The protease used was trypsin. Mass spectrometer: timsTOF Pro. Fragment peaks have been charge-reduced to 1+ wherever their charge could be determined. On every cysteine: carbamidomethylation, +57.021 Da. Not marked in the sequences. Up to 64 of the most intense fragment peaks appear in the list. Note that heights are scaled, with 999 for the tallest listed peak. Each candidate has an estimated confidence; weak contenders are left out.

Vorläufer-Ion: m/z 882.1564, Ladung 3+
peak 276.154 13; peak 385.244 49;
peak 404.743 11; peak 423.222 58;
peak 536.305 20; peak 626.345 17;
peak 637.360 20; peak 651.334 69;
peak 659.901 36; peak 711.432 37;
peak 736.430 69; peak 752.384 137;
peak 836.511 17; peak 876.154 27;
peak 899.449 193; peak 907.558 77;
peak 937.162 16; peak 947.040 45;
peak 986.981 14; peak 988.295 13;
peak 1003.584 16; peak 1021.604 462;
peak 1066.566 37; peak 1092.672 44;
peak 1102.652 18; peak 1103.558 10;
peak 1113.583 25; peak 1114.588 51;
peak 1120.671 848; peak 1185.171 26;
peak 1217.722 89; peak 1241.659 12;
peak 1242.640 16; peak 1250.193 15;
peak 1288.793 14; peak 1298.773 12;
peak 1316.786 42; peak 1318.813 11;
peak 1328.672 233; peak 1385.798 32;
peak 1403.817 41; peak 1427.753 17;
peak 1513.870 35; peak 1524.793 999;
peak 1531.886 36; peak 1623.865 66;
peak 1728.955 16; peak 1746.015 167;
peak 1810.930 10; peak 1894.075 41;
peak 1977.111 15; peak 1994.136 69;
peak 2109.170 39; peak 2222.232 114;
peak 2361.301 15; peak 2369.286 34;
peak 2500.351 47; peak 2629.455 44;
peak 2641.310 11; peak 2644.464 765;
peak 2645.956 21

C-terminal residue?
Residue: lysine (K).

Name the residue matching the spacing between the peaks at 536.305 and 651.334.
They sit 115.029 apart, and that matches aspartate (D) (residue mass 115.027).

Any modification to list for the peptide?
Yes, modified as follows: hydroxyisobutyrylation on K16.

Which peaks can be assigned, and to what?
276.15 y2+ +EK
423.22 y3+ +F
536.31 y4+ +L
651.33 y5+ +D
752.38 y6+ +T
899.45 y7+ +F
1113.58 y8+ +K(hib)
1241.66 y9+ +Q
1328.67 y10+ +S
1427.75 y11+ +V
1524.79 y12+ +P
1623.87 y13+ +V
1066.57 y18++
385.24 b4+
711.43 b7+ +KPT
404.74 b8++ +P
907.56 b9+ +V
1021.60 b10+ +N
1120.67 b11+ +V
1217.72 b12+ +P
1316.79 b13+ +V
1403.82 b14+ +S
1531.89 b15+ +Q
1746.02 b16+ +K(hib)
947.04 b17++ +F
1994.14 b18+ +T
2109.17 b19+ +D
2222.23 b20+ +L
2369.29 b21+ +F
1185.17 b21++
1003.58 b10-H2O+
1102.65 b11-H2O+
1298.77 b13-H2O+
1385.80 b14-H2O+
1513.87 b15-H2O+
1977.11 b18-NH3+
1092.67 a11+
1288.79 a13+
876.15 p-H2O+++
2644.46 p+

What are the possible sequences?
{"ATLVKPTPVNVPVSQK(hib)FTDLFEK": "90%"}

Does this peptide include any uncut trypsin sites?
No, none.

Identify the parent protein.
Programmed cell death 6-interacting protein (Pdcd6ip, Q9WU78), residues 335 to 357.

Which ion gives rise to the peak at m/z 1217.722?
m/z 1217.722 is due to b12+, that is, the first 12 residues (ATLVKPTPVNVP), charge 1+.